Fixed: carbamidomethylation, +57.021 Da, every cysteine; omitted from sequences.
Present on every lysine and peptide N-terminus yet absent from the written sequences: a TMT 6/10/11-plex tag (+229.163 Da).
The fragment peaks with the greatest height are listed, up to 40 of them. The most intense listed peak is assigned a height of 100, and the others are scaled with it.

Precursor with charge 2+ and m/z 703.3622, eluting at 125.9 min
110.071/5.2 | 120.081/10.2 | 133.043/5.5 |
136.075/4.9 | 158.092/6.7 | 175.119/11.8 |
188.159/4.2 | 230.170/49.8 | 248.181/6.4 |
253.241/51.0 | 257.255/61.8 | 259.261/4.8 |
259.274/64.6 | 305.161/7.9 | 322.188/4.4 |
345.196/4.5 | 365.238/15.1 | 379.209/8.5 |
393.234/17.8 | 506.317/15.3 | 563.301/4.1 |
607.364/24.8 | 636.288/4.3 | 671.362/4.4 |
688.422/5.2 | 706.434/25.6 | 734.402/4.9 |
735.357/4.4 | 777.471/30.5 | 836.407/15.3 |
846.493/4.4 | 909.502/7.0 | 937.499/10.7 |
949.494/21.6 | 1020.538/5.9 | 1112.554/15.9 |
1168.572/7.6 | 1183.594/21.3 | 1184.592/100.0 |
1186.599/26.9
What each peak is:
m/z 175.119: y1
m/z 322.188: y2
m/z 393.234: b1
m/z 506.317: b2
m/z 607.364: b3
m/z 706.434: b4
m/z 777.471: b5
m/z 937.499: b6
m/z 158.092: y1-NH3
m/z 305.161: y2-NH3
m/z 636.288: y5-CH4SO
m/z 735.357: y6-CH4SO
m/z 836.407: y7-CH4SO
m/z 949.494: y8-CH4SO
m/z 688.422: b4-H2O
m/z 1020.538: b7-CH4SO
m/z 365.238: a1
m/z 909.502: a6
m/z 671.362: parent-CH4SO^2+
m/z 120.081: imm. F
m/z 133.043: imm. C(cam)
m/z 136.075: imm. Y
m/z 230.170: cleaved tag
Peptide: YLTVACM(ox)FR (confidence 0.99)
Modifications: oxidation on M7 | Chemical formula: C60[13C]4H101N14[15N]O16S2 | Theoretical neutral mass: 1404.7097 Da | Explained intensity: 44% | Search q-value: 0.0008

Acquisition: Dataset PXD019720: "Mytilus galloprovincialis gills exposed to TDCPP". The sample analysed here came from Mytilus galloprovincialis. Sample conditions: run type: fraction series; material: gills; mixed conditions: control, solvent control (acetone) and TDCPP 10 µg/L at 7 and 28 days; extract: high pH reversed-phase peptide fraction; fraction: fraction 8. Proteins were proteolysed with trypsin. Acquired on LTQ Orbitrap Elite.